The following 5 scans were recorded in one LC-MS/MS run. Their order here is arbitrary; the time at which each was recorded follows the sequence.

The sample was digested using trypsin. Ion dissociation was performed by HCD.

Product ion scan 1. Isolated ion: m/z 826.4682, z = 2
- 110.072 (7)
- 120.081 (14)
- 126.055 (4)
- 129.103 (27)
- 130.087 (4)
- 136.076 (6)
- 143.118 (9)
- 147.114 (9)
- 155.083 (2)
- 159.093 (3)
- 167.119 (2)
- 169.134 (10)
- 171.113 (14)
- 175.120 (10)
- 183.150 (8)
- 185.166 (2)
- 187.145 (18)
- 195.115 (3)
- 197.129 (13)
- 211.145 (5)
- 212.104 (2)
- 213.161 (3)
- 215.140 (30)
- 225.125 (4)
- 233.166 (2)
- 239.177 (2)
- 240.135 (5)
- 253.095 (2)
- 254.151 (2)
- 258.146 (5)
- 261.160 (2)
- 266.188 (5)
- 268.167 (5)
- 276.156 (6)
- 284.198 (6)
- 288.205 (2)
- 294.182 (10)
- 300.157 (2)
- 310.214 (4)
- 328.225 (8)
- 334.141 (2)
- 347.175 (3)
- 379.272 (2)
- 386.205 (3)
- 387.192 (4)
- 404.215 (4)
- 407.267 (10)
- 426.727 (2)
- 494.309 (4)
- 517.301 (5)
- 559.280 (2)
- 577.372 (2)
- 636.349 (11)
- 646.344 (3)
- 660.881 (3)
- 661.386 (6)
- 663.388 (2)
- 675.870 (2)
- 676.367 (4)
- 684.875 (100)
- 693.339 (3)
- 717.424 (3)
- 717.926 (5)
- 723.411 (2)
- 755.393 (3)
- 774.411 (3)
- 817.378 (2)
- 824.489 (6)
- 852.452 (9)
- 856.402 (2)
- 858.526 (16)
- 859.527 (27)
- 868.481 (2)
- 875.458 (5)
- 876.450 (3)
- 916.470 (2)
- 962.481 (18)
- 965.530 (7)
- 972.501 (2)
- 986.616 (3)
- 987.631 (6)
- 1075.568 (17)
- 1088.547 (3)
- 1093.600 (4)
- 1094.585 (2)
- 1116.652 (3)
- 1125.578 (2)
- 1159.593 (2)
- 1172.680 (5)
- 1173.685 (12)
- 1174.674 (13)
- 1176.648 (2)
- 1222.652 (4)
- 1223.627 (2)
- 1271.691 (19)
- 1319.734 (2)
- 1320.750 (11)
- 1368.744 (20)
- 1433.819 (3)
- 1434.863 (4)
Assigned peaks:
  147.114 y1
  276.156 y2
  404.215 y3
  517.301 y4
  646.344 y5
  875.458 y7
  962.481 y8
  1075.568 y9
  1271.691 y11
  636.349 y11++
  1368.744 y12
  684.875 y12++
  171.113 b2
  284.198 b3
  577.372 b6
  129.103 y1-H2O
  130.087 y1-NH3
  258.146 y2-H2O
  386.205 y3-H2O
  387.192 y3-NH3
  675.870 y12-H2O++
  676.367 y12-NH3++
  266.188 b3-H2O
  143.118 a2
  294.182 int. PPV
  310.214 int. PVI
  407.267 int. LPPV
Best match: GLLPPVISTQELQEK, 0.99
RT (min): 58.4

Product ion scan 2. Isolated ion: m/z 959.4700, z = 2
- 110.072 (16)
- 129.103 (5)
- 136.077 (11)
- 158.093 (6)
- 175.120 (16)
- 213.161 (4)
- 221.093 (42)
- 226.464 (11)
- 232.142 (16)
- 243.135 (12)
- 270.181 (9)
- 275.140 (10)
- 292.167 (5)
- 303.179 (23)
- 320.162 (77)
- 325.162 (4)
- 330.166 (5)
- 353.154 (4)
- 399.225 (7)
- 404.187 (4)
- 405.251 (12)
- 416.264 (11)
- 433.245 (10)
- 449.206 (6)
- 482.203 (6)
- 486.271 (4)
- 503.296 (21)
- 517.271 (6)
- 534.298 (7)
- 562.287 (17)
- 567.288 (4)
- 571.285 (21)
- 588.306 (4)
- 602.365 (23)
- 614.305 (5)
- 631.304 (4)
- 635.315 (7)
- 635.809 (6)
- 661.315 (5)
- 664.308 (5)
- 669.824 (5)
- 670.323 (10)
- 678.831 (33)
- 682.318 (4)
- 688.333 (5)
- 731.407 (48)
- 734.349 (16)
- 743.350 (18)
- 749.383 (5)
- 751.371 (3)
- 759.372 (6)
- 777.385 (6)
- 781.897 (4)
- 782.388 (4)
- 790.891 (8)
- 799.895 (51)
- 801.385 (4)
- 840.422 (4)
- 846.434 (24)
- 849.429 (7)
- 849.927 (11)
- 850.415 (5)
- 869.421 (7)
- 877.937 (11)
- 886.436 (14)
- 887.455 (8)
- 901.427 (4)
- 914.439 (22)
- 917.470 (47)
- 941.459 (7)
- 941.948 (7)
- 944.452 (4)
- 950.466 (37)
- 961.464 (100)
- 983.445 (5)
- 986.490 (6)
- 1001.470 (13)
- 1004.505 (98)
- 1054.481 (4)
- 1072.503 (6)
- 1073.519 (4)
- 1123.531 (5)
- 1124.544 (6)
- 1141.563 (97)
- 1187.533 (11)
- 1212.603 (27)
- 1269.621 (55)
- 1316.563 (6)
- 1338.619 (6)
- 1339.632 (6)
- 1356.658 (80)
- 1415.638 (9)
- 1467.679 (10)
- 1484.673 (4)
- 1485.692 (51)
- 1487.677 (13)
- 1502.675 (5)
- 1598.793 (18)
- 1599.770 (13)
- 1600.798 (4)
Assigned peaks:
  175.120 y1
  232.142 y2
  303.179 y3
  416.264 y4
  503.296 y5
  602.365 y6
  731.407 y7
  846.434 y8
  917.470 y9
  1004.505 y10
  1141.563 y11
  571.285 y11++
  1212.603 y12
  1269.621 y13
  635.315 y13++
  1356.658 y14
  678.831 y14++
  1485.692 y15
  743.350 y15++
  1598.793 y16
  799.895 y16++
  849.429 y17++
  877.937 y18++
  221.093 b2
  320.162 b3
  433.245 b4
  562.287 b5
  777.385 b8
  914.439 b9
  1001.470 b10
  1072.503 b11
  1187.533 b12
  1415.638 b14
  1502.675 b15
  158.093 y1-NH3
  486.271 y5-NH3
  986.490 y10-H2O
  1124.544 y11-NH3
  1339.632 y14-NH3
  669.824 y14-H2O++
  670.323 y14-NH3++
  1467.679 y15-H2O
  734.349 y15-H2O++
  790.891 y16-H2O++
  840.422 y17-H2O++
  869.421 y18-NH3++
  631.304 b6-H2O
  688.333 b7-H2O
  759.372 b8-H2O
  1484.673 b15-H2O
  292.167 a3
  405.251 a4
  534.298 a5
  749.383 a8
  950.466 prec-H2O++
  213.161 int. VL
  243.135 int. LE
  270.181 int. GVL
  330.166 int. LES
  399.225 int. GVLE
  110.072 H immonium
  136.077 Y immonium
  849.927 y17++ isotope
Best match: YGVLESGAHSADEVSLAGR, 0.99
RT (min): 35.9

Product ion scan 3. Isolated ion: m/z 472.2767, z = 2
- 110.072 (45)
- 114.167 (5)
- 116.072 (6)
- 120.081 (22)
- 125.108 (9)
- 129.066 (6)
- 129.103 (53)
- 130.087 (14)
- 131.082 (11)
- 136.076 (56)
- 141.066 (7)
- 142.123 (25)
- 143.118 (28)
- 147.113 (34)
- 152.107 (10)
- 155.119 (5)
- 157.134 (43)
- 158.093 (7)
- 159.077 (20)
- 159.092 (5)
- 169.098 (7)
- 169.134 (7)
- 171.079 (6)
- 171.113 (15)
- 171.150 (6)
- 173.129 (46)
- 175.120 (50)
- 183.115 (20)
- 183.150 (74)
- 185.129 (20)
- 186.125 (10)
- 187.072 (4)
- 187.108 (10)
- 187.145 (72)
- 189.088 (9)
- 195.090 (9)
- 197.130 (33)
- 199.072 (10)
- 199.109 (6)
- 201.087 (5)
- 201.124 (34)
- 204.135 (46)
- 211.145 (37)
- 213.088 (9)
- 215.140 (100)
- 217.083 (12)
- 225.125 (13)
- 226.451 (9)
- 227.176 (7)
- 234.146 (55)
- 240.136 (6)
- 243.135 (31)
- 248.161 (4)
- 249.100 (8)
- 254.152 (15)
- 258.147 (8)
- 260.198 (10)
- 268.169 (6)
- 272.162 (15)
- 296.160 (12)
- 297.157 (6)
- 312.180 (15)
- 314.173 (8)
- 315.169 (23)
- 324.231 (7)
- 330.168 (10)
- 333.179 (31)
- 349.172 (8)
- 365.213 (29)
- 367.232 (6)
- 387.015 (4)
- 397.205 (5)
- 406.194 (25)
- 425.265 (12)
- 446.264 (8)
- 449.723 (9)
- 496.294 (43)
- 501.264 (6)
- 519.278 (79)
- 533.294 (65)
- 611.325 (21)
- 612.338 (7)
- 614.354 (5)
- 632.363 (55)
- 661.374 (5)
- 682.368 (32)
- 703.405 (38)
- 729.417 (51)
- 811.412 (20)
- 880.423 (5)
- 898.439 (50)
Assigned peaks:
  147.113 y1
  234.146 y2
  349.172 y3
  406.194 y4
  519.278 y5
  632.363 y6
  729.417 y7
  365.213 y7++
  215.140 b2
  129.103 y1-H2O
  130.087 y1-NH3
  195.090 y4-NH3++
  501.264 y5-H2O
  614.354 y6-H2O
  197.130 b2-H2O
  187.145 a2
  324.231 int. PIL
Best match: LTPILGDSK, 0.99
RT (min): 30.1

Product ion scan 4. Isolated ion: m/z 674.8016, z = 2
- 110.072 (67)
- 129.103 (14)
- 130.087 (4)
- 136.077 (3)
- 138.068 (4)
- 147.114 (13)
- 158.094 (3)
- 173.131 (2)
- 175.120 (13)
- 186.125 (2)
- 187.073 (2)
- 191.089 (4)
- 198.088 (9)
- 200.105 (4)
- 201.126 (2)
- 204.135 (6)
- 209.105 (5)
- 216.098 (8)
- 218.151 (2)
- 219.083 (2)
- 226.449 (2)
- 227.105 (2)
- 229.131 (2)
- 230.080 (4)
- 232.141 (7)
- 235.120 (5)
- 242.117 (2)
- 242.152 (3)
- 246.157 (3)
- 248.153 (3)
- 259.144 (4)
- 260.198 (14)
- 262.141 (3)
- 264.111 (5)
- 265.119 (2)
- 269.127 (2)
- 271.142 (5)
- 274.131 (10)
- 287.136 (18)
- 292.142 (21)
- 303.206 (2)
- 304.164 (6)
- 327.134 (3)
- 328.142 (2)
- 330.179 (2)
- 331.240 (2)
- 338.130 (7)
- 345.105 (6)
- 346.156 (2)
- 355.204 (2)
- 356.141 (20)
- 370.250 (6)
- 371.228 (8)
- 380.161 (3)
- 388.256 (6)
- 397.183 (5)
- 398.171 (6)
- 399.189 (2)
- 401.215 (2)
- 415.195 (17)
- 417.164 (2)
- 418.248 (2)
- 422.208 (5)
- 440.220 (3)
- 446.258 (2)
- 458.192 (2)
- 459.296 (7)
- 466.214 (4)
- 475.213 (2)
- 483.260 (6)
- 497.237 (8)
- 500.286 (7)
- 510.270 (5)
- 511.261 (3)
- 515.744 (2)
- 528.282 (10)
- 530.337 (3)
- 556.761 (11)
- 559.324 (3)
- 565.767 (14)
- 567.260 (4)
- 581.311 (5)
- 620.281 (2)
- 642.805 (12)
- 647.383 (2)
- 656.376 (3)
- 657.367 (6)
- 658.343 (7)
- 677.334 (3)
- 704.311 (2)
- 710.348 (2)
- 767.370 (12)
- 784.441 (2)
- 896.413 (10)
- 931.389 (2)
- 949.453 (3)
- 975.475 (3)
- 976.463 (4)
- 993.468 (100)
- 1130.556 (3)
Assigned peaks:
  175.120 y1
  246.157 y2
  418.248 y4
  581.311 y5
  710.348 y6
  767.370 y7
  896.413 y8
  993.468 y9
  497.237 y9++
  565.767 y10++
  219.083 b2
  356.141 b3
  158.094 y1-NH3
  229.131 y2-NH3
  330.179 y3-NH3
  401.215 y4-NH3
  556.761 y10-H2O++
  292.142 b3-CH4SO
  338.130 b3-H2O
  191.089 a2
  328.142 a3
  642.805 prec-CH4SO++
  187.073 int. EG
  209.105 int. AH
  227.105 int. PE
  235.120 int. HP
  110.072 H immonium
  136.077 Y immonium
Best match: M[Oxidation]AHPEGEYATAR, 0.99
RT (min): 11.3

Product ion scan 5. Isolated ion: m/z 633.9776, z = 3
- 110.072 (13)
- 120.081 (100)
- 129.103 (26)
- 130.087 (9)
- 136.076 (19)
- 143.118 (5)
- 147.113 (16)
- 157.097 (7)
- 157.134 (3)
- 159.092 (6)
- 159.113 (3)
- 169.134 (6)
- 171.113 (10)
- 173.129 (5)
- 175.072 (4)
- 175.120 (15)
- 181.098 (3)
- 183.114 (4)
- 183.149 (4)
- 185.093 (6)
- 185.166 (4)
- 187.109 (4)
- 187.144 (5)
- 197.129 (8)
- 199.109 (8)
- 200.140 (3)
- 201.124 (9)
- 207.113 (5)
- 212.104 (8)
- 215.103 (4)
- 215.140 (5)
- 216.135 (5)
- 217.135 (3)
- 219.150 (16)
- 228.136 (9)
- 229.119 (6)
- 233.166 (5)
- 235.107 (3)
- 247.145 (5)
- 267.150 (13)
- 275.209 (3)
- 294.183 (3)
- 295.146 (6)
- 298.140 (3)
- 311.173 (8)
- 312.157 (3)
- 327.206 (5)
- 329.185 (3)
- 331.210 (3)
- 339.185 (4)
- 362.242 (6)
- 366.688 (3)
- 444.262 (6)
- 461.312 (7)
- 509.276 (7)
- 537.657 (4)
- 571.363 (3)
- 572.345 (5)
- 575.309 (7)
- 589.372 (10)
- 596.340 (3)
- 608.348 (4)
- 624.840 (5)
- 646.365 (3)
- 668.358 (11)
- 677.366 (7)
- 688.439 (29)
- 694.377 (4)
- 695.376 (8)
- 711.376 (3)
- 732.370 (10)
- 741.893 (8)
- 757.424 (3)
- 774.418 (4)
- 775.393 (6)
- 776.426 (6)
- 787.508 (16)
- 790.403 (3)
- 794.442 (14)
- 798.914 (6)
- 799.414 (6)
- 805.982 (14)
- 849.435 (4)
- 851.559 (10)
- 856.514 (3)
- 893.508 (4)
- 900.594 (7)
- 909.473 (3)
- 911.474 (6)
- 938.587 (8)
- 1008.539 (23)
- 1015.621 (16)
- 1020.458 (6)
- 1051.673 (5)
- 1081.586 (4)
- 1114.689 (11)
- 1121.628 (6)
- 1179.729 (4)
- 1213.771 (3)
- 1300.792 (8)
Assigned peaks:
  175.120 y1
  774.418 y6
  444.262 y7++
  575.309 y9++
  624.840 y10++
  668.358 y11++
  741.893 y12++
  798.914 y13++
  849.435 y14++
  790.403 y13-NH3++
  175.072 a2
  120.081 F immonium
  799.414 y13++ isotope
Best match: DSTNFSVFDISENLRR, 0.99
RT (min): 60.0